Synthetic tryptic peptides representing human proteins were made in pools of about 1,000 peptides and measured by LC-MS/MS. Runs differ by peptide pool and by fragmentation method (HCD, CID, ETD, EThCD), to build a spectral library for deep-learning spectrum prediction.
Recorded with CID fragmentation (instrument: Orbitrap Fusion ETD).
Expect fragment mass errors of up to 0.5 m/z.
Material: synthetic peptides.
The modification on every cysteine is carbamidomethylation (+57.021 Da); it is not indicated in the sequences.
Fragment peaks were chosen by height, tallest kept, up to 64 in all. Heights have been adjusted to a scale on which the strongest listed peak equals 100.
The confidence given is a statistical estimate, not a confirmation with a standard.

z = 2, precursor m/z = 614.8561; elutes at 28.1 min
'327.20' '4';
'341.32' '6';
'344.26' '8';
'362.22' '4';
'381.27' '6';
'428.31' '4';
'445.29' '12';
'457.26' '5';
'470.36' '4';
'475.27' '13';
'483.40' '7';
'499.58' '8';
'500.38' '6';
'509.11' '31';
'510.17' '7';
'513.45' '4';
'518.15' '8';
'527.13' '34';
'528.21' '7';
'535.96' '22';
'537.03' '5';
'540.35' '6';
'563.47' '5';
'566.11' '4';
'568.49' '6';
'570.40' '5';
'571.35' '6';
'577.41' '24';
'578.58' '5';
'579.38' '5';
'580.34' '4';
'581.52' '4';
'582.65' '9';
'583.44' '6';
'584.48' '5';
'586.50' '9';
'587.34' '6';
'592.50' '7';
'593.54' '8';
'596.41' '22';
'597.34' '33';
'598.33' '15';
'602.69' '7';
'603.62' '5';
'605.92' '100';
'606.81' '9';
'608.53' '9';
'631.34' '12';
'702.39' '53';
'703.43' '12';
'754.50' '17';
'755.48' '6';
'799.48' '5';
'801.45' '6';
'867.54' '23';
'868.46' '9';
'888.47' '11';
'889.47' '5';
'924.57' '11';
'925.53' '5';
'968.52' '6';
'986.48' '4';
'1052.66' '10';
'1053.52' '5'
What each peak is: 362.22 (y4) | 475.27 (y5 +I) | 631.34 (y6 +R) | 702.39 (y7 +A) | 801.45 (y8 +V) | 888.47 (y9 +S) | 509.11 (y10^2 +Q) | 341.32 (b3 +VLQ) | 428.31 (b4 +S) | 754.50 (b7 +VAR) | 867.54 (b8 +I) | 924.57 (b9 +G) | 1052.66 (b10 +Q) | 577.41 (b11^2 +T) | 457.26 (y5-18) | 570.40 (a6) | 527.13 (b5 or b10^2) | 605.92 (prec-18^2) | 703.43 (y7 isotope) | 755.48 (b7 isotope) | 868.46 (b8 isotope) | 889.47 (y9 isotope) | 925.53 (b9 isotope) | 1053.52 (b10 isotope)
Best candidate: VLQSVARIGQTG
Confidence: 0.99
Other possibilities: none found
Elemental formula: C52H93N17O17; Calculated mass: 1227.6935 Da; Precursor mass error: +3.3 ppm; Bonds covered: 10 of 11; Precursor neutral mass: 1227.698 Da; Specificity: one end was not made by the enzyme; Residues whose order the peaks leave open: V1-L2